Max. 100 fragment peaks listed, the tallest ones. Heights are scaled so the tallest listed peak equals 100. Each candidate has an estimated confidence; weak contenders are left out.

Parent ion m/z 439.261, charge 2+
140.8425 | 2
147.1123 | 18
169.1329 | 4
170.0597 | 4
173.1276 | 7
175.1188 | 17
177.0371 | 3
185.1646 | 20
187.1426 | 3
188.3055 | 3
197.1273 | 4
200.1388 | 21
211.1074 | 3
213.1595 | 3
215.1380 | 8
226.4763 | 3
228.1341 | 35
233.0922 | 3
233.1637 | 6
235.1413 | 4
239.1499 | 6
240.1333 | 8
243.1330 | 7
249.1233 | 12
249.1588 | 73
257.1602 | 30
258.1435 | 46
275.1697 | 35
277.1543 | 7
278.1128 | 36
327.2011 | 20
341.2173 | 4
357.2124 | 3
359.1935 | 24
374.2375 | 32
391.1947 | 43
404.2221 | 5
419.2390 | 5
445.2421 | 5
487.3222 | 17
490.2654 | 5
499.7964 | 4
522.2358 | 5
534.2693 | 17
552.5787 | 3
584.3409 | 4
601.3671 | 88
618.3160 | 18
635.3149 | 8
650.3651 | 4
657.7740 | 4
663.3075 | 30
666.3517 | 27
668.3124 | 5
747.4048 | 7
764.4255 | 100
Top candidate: IYNLVQK [99%]
Modified residues: none; Molecular formula: C41H68N10O11; Theoretical neutral mass: 876.5069 Da; Bond coverage: 6 of 6; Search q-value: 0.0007; Taxon: Homo sapiens; Precursor neutral mass: 876.507 Da; Specificity: one end was not made by the enzyme
Annotation:
ion	m/z
y6	764.43
y5	601.37
a2	249.16
y2-NH3	258.14
b3	391.19
int(YN)	278.11
y2	275.17
int(NL)	228.13
y3	374.24
y2-H2O	257.16
int(NL-CO)	200.14
int(NLV)	327.20
int(LV-CO)	185.16
y1	147.11
y4	487.32
b2	277.15
y6-NH3	747.40
int(YNLV)	490.27
y5-NH3	584.34
int(LVQ)	341.22
y3-NH3	357.21
int(LV)	213.16

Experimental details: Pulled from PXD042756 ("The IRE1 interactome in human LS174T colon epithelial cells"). Source organism: Homo sapiens. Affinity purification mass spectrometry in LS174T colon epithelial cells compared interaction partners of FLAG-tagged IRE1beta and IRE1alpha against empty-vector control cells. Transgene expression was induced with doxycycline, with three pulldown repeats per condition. Experimental condition: strain: LS174T; material: colon epithelial cell line. The proteins underwent trypsin digestion. Source instrument: Q Exactive. Charge deconvolution was applied to those fragments whose charge was readable.